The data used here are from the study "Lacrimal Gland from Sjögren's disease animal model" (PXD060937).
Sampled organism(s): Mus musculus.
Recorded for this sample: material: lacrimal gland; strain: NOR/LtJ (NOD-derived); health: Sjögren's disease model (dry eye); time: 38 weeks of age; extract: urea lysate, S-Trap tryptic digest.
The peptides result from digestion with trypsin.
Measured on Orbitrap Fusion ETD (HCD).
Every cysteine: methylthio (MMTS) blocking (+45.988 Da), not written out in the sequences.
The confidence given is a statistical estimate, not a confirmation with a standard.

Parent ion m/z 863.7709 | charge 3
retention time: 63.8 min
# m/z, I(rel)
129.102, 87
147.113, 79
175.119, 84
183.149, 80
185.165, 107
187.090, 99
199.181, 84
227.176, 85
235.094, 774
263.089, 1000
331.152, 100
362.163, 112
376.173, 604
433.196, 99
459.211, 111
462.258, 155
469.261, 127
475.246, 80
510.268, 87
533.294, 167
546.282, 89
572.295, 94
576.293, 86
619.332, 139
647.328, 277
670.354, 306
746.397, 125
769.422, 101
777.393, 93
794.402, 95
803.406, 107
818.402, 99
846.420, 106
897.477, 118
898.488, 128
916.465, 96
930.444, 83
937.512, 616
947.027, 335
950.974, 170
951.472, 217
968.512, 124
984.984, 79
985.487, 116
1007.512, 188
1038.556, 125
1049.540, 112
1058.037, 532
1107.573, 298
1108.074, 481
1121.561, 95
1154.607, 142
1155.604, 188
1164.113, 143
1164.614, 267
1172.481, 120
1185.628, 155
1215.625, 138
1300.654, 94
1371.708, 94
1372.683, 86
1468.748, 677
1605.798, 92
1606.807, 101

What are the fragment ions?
{"263.089": "b2", "235.094": "a2", "1468.748": "y14", "937.512": "y9", "376.173": "b3", "1058.037": "y20++", "1108.074": "y21++ 13C", "670.354": "y6", "1107.573": "y21++", "1164.614": "y22++ 13C", "951.472": "b18-H2O++", "1007.512": "y19++", "1155.604": "y22-NH3++", "950.974": "y18++", "533.294": "y5", "1185.628": "y11", "462.258": "y4", "1164.113": "y22++", "469.261": "y9++", "1038.556": "y10", "459.211": "internal-SHHP", "803.406": "y15++", "1606.807": "y15 13C", "769.422": "y7", "433.196": "internal-ASHH", "1121.561": "b10", "794.402": "y15-H2O++", "1300.654": "y12", "1605.798": "y15", "129.102": "y1-H2O", "576.293": "b5", "227.176": "internal-LL", "199.181": "internal-LL-CO", "475.246": "b4", "147.113": "y1"}

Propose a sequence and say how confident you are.
CLLVTLASHHPADFTPAVHASLDK
Estimated confidence: confident, 99%
Other possibilities: -